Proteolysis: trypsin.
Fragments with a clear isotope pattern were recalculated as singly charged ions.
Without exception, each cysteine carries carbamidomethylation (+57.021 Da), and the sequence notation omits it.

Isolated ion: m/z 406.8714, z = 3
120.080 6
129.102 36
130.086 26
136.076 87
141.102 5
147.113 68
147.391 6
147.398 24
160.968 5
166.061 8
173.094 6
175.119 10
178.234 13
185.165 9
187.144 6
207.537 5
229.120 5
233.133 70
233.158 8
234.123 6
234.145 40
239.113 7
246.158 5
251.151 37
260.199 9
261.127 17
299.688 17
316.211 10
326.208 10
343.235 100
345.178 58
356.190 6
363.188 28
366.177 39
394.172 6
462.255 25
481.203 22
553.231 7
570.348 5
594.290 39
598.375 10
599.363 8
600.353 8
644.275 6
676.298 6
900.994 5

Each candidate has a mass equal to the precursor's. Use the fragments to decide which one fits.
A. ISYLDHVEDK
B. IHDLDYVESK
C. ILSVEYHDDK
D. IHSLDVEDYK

B

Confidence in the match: secure
Ion assignments: y_1-H2O 129.102, y_1-NH3 130.086, imm. Y 136.076, y_1 147.113, y_3-H2O²⁺ 173.094, DL internal 229.120, y_2 234.145, b_2 251.151, y_3-H2O 345.178, y_3 363.188, b_3 366.177, y_4 462.255, HDLD internal 481.203, b_5 594.290